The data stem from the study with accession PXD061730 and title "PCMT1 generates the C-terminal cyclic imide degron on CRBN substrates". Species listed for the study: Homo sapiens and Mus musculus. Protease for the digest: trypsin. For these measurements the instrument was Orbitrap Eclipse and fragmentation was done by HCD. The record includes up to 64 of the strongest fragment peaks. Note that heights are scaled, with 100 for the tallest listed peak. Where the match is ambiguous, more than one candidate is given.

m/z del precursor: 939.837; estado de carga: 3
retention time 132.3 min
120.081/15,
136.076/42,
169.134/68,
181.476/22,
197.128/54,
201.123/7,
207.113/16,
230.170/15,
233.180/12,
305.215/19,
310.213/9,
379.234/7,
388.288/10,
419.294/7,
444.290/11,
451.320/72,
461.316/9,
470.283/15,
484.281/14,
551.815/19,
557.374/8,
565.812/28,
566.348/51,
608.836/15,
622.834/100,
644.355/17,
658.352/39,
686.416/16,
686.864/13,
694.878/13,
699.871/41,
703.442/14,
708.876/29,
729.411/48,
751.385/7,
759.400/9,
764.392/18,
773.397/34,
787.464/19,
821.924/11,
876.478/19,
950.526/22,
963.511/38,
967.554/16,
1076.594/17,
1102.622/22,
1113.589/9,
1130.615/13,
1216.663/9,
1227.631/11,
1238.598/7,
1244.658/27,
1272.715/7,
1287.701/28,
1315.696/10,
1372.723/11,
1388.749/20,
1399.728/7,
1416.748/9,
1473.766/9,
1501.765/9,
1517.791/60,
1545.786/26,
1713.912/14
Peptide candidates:
* (tmtpro)-RLETYYNATEPVISFYDK(tmtpro)	0.99
Modifications: a TMTpro tag on the N-terminus and a TMTpro tag on K18; Elemental formula: C118[13C]14H199N25[15N]4O38; Monoisotopic mass: 2816.4882 Da; Source protein: Adenylate kinase isoenzyme 1 (Ak1, Q9R0Y5); Protein positions: 149-166; Stretches of unproven order: L2-E3, T4-Y5
Annotated peaks:
120.081/15 <immonium F>,
136.076/42 <immonium Y>,
169.134/68 <int PV-CO>,
181.476/22 <?>,
197.128/54 <int PV>,
201.123/7 <int IS>,
207.113/16 <?>,
230.170/15 <?>,
233.180/12 <?>,
305.215/19 <whole tag>,
310.213/9 <int PVI>,
379.234/7 <?>,
388.288/10 <?>,
419.294/7 <?>,
444.290/11 <?>,
451.320/72 <y1>,
461.316/9 <b1>,
470.283/15 <?>,
484.281/14 <b5²⁺>,
551.815/19 <?>,
557.374/8 <b2-NH3>,
565.812/28 <b6²⁺>,
566.348/51 <y2>,
608.836/15 <?>,
622.834/100 <b7²⁺>,
644.355/17 <?>,
658.352/39 <b8²⁺>,
686.416/16 <b3-NH3>,
686.864/13 <?>,
694.878/13 <?>,
699.871/41 <b9-H2O²⁺>,
703.442/14 <b3>,
708.876/29 <b9²⁺>,
729.411/48 <y3>,
751.385/7 <?>,
759.400/9 <?>,
764.392/18 <b10-H2O²⁺>,
773.397/34 <b10²⁺>,
787.464/19 <b4-NH3>,
821.924/11 <b11²⁺>,
876.478/19 <y4>,
950.526/22 <b5-NH3>,
963.511/38 <y5>,
967.554/16 <b5>,
1076.594/17 <y6>,
1102.622/22 <a6>,
1113.589/9 <b6-NH3>,
1130.615/13 <b6>,
1216.663/9 <a7>,
1227.631/11 <b7-NH3>,
1238.598/7 <?>,
1244.658/27 <b7>,
1272.715/7 <y8>,
1287.701/28 <a8>,
1315.696/10 <b8>,
1372.723/11 <?>,
1388.749/20 <a9>,
1399.728/7 <b9-NH3>,
1416.748/9 <b9>,
1473.766/9 <?>,
1501.765/9 <?>,
1517.791/60 <a10>,
1545.786/26 <b10>,
1713.912/14 <?>